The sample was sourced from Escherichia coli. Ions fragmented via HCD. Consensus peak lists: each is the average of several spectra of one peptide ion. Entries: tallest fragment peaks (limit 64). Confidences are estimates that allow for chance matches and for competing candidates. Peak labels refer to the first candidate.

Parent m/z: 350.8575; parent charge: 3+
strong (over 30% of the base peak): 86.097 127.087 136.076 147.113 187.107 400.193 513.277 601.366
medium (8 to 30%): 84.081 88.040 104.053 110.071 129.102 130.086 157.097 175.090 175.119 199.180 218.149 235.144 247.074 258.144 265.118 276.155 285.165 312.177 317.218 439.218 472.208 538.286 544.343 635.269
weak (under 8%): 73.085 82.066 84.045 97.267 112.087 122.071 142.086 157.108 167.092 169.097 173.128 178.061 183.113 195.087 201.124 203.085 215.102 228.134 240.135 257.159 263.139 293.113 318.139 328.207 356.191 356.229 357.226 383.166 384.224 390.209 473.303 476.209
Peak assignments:
147.113 y1
276.155 y2
439.218 y3
538.286 y4
285.165 b2
400.193 b3
513.277 b4
129.102 y1-H2O
130.086 y1-NH3
258.144 y2-H2O
383.166 b3-NH3
235.144 int(VY-CO)
263.139 int(VY)
265.118 int(YE-CO)
293.113 int(YE)
84.045 imm. E-H2O
84.081 imm. K-NH3
86.097 imm. L/I
88.040 imm. D
112.087 imm. R-NH3
136.076 imm. Y
Best hit: RQDLVYEK
Confidence: near certain, 99%
Alternative assignments: n/a
Modifications: none | Molecular formula: C46H75N13O15 | From protein: NADH-quinone oxidoreductase subunit I (nuoI, P0AFD6) | Position in protein: 127-134 | Species: Escherichia coli | Order taken from the database: R1-Q2